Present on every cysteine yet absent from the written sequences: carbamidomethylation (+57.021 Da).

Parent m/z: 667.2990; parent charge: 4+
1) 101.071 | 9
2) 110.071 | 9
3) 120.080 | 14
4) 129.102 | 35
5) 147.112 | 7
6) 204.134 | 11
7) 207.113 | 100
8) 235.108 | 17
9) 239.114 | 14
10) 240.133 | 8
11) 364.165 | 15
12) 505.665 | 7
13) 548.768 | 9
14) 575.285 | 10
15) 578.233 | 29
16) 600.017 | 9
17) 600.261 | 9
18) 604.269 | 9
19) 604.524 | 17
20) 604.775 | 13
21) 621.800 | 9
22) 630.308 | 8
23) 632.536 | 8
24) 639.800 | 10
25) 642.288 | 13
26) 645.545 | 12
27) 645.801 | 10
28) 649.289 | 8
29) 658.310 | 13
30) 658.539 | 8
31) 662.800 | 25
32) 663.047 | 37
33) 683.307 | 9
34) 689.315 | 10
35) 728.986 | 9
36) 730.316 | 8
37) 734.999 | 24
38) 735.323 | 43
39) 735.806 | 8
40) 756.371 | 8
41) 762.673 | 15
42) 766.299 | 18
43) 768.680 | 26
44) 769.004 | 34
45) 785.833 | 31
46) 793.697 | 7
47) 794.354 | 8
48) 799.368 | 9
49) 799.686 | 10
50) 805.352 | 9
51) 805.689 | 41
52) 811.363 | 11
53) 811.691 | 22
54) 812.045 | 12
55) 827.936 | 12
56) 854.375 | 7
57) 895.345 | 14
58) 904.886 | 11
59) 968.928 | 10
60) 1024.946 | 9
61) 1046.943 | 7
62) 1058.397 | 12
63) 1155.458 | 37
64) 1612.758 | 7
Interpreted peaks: [(147.112, "y1 +K"), (204.134, "y2 +G"), (364.165, "y3 +C"), (766.299, "y6 +CNQ"), (895.345, "y7 +E"), (1058.397, "y8 +Y"), (1155.458, "y9 +P"), (578.233, "y9++"), (642.288, "y10++ +K"), (735.323, "y12++ +GE"), (785.833, "y13++ +T"), (854.375, "y14++ +H"), (904.886, "y15++ +T"), (968.928, "y16++ +K"), (689.315, "y17+++ +E"), (734.999, "y18+++ +H"), (768.680, "y19+++ +T"), (811.363, "y20+++ +Q"), (645.545, "y21++++ +F"), (235.108, "b2 +SF"), (730.316, "b6"), (548.768, "b9++ +KTH"), (756.371, "b13++"), (129.102, "y1-H2O"), (1024.946, "y17-NH3++"), (683.307, "b12-H2O++"), (207.113, "a2"), (662.800, "precursor-H2O++++"), (663.047, "precursor-NH3++++"), (239.114, "TH internal"), (101.071, "immonium Q"), (110.071, "immonium H"), (120.080, "immonium F"), (645.801, "y21++++ isotope"), (811.691, "y20+++ isotope")]
Candidates, best first: {"SFQTHEKTHTGEKPYECNQCGK": 0.99}
Chemical formula: C111H168N34O39S2; Precursor error: +0.7 ppm; Explained intensity: 67%; Residues the ladder does not order: G11-E12, C17-Q19

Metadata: Sample conditions: run type: standard. Precursor fragmentation: HCD. Sample: chemically synthesised peptides.